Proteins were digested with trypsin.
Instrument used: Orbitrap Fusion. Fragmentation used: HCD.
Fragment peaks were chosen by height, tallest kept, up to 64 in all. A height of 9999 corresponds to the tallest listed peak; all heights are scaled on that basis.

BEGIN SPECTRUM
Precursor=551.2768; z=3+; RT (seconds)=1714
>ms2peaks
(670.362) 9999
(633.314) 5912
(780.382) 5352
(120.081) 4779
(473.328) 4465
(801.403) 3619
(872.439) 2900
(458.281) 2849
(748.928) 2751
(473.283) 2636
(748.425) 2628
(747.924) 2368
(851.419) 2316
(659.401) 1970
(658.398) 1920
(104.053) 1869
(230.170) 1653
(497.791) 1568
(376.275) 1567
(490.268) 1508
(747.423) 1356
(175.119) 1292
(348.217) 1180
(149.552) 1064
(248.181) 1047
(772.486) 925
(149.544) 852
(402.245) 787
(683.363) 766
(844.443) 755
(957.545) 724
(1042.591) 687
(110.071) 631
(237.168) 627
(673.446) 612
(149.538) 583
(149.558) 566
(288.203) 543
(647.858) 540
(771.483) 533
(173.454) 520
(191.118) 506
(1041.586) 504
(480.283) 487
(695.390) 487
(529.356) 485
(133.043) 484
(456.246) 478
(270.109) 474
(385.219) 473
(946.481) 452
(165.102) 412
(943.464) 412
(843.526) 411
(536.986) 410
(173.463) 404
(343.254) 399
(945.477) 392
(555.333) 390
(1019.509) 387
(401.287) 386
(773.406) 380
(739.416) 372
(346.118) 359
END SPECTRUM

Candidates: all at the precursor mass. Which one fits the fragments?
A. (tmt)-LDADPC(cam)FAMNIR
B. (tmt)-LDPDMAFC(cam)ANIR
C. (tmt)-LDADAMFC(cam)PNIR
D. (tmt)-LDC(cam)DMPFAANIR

B, (tmt)-LDPDMAFC(cam)ANIR.

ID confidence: almost certain, 99%
Annotated peaks:
104.053  M immonium
120.081  F immonium
133.043  C(cam) immonium
175.119  y1
230.170  whole tag
288.203  y2
343.254  b1
346.118  int(C(cam)AN)
385.219  y3-NH3
402.245  y3
458.281  b2
473.283  y4
555.333  b3
633.314  y5
670.362  b4
773.406  a5
780.382  y6
801.403  b5
844.443  a6
851.419  y7
872.439  b6
1019.509  b7